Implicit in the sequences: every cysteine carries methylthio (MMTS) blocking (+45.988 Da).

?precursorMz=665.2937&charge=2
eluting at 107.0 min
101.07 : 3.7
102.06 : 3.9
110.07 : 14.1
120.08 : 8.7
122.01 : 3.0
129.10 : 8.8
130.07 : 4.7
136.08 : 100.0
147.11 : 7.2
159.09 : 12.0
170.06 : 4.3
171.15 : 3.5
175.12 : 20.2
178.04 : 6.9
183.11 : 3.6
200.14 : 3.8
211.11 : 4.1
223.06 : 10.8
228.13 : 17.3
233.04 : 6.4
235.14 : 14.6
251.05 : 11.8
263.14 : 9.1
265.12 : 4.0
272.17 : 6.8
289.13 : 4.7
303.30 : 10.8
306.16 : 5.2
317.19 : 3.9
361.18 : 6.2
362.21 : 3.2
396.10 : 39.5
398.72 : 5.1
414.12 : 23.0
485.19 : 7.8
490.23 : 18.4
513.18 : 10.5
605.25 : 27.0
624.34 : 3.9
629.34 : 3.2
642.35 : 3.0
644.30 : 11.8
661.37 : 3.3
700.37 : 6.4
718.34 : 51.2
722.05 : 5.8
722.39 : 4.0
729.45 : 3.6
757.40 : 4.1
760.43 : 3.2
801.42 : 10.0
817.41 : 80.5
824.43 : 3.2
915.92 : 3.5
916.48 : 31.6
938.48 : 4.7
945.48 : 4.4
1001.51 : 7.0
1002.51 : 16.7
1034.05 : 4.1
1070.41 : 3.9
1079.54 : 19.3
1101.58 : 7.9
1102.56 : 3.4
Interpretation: CTYVVLDEADR
Match probability: 99%
PTMs: only the fixed ones; Error: -0.9 ppm; Explained intensity: 66%; Bonds covered: 8 of 10; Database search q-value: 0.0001; Residues the ladder does not order: C1-T2, A9-D10
Peak assignments:
102.06: imm E
122.01: a1
136.08: imm Y
175.12: y1
223.06: a2
233.04: b2-H2O
235.14: int. YV-CO
251.05: b2
263.14: int. YV
265.12: int. TY
361.18: y3
362.21: int. YVV
396.10: b3-H2O
414.12: b3
485.19: a4
490.23: y4
513.18: b4
605.25: y5
718.34: y6
817.41: y7
916.48: y8
1079.54: y9

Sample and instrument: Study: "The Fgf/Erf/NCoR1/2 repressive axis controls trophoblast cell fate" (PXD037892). Species of origin: Mus musculus. Recorded for this sample: strain: TSGFP trophoblast stem cell line; material: trophoblast stem cells; genotype: Tbl1x-3xFlag overexpression; treatment: PD0325901; dose: 3 µM; extract: anti-FLAG co-immunoprecipitation of nuclear extract, on-bead digest; method: Q Exactive HF. The protease here was trypsin. Fragmentation | HCD.